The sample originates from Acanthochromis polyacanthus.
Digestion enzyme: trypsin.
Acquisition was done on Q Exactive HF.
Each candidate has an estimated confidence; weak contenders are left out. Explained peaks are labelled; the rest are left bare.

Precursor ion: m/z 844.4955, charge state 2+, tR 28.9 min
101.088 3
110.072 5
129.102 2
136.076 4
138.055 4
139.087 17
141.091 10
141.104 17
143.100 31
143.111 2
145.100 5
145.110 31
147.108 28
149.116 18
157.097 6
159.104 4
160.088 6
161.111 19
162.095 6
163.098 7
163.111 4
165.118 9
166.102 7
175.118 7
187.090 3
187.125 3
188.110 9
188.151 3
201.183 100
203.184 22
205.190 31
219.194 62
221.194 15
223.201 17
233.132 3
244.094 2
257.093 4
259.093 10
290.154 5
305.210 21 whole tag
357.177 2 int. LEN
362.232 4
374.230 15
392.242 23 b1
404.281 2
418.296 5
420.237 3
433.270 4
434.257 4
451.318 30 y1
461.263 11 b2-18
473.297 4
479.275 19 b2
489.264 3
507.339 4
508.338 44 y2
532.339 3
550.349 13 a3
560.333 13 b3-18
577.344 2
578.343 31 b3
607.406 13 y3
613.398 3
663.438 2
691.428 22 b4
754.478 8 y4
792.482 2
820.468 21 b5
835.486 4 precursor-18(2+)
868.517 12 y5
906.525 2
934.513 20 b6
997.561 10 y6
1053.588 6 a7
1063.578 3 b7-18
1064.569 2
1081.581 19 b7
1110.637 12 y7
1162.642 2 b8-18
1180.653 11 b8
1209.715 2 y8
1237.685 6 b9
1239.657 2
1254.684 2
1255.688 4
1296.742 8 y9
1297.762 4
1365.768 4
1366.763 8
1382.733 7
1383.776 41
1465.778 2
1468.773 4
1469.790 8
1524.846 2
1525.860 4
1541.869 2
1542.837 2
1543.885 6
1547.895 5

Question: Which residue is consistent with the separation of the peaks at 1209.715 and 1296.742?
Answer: The spacing comes out at 87.027. That corresponds to serine (S), residue mass 87.032.

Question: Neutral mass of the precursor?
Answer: Neutral mass: 1686.976 Da; formula: (m/z − 1.00728) × 2.

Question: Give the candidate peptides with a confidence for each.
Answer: [+304.2054]-SSVLENFVGK[+304.2054]
Reliability: almost certain